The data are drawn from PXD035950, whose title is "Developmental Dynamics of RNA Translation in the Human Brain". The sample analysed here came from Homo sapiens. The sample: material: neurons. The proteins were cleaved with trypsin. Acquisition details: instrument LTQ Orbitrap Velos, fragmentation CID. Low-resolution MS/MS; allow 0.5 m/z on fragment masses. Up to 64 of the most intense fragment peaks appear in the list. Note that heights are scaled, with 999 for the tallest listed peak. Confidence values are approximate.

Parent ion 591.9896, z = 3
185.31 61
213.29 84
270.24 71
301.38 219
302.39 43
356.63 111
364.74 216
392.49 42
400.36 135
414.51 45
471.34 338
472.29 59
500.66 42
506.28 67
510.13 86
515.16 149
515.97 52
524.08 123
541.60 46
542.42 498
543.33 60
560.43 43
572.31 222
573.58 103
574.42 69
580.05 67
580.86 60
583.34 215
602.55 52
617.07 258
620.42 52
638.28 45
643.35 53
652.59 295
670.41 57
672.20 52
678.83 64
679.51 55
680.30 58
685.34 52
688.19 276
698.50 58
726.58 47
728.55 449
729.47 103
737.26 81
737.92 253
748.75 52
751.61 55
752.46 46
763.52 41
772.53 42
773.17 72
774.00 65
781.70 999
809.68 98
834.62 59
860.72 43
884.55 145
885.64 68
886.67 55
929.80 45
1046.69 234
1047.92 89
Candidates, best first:
#1 IVGYKDSPSVWAAVPGK, confident, 99%
Calculated mass: 1772.9461 Da
Precursor mass error: +0.5 ppm
Share of listed intensity explained: 58%
Bonds covered: 9 of 16
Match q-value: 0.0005
Source protein: Profilin-1 (PFN1, P07737)
Residues: 22-38
Protein's organism: Homo sapiens
Neutral mass: 1772.947 Da
Order taken from the database: I1-V2, Y4-S7, P8-S9, P15-K17
Peaks accounted for:
- y15²⁺, 781.70
- y6, 542.42
- y7, 728.55
- y5, 471.34
- b12²⁺, 652.59
- b13²⁺, 688.19
- b11²⁺, 617.07
- b10, 1046.69
- y3, 301.38
- y7²⁺, 364.74
- y4, 400.36
- b10²⁺, 524.08
- y7 iso1, 729.47
- b2, 213.29
- b3, 270.24
- a2, 185.31
- y6 iso1, 543.33
- y5 iso1, 472.29
- y8²⁺, 414.51
- b7, 763.52